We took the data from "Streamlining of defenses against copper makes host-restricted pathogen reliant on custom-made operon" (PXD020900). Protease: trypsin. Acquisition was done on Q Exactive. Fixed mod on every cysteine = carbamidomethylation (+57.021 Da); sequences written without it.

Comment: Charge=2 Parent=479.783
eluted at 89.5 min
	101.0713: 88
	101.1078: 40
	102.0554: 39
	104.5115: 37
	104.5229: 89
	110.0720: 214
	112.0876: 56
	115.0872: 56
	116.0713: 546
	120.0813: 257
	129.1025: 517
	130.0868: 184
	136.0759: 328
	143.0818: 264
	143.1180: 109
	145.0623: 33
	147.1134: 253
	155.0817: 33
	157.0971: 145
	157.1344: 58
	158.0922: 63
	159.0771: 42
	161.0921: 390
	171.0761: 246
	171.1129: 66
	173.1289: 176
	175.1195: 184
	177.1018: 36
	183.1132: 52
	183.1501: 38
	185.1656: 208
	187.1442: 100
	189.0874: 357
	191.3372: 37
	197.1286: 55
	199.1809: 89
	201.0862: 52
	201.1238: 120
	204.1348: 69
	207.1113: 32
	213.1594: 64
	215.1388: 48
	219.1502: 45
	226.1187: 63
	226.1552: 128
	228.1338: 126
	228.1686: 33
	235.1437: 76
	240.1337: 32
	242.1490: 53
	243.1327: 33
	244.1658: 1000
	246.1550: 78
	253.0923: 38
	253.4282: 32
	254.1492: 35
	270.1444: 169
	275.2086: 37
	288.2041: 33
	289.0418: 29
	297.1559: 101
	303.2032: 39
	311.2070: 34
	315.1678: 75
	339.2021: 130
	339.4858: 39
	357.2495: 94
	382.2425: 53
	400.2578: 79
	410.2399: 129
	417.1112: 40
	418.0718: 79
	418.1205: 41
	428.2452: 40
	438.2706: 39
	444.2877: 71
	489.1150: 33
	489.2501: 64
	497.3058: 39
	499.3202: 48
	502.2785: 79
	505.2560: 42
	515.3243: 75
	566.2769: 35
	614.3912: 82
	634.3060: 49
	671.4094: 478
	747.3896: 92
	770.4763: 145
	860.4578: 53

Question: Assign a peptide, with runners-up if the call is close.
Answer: STVGVASLPK (prob. 0.99)

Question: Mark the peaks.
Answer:
101.1078: imm K
129.1025: y1-H2O
130.0868: y1-NH3
147.1134: y1
161.0921: a2
171.0761: b2-H2O
189.0874: b2
226.1552: y2-H2O
228.1338: internal GVA
244.1658: y2
270.1444: b3-H2O
315.1678: internal GVAS
357.2495: y3
444.2877: y4
497.3058: y5-H2O
515.3243: y5
614.3912: y6
671.4094: y7
770.4763: y8